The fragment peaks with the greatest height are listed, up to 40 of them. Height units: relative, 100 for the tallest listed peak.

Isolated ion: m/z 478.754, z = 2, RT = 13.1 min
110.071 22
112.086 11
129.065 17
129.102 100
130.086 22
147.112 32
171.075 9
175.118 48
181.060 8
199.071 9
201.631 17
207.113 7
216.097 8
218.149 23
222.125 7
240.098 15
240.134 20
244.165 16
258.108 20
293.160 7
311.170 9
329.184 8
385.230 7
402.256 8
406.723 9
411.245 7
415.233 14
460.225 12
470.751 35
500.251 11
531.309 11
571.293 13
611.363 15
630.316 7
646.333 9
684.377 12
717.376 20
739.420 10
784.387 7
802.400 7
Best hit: [Glu->pyro-Glu]-EKADALEAK
Conf.: leaning
Neutral mass: 955.493 Da
Peak annotations: 147.112 is y(1); 218.149 is y(2); 531.309 is y(5); 646.333 is y(6); 717.376 is y(7); 240.134 is b(2); 311.170 is b(3); 129.102 is y(1)-H2O; 130.086 is y(1)-NH3; 329.184 is y(3)-H2O; 222.125 is b(2)-H2O; 293.160 is b(3)-H2O; 258.108 is int ADA

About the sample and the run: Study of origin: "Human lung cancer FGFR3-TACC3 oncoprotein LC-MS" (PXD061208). Species: Homo sapiens. Proteins were proteolysed with trypsin. Recorded with HCD fragmentation (instrument: Orbitrap Exploris 480).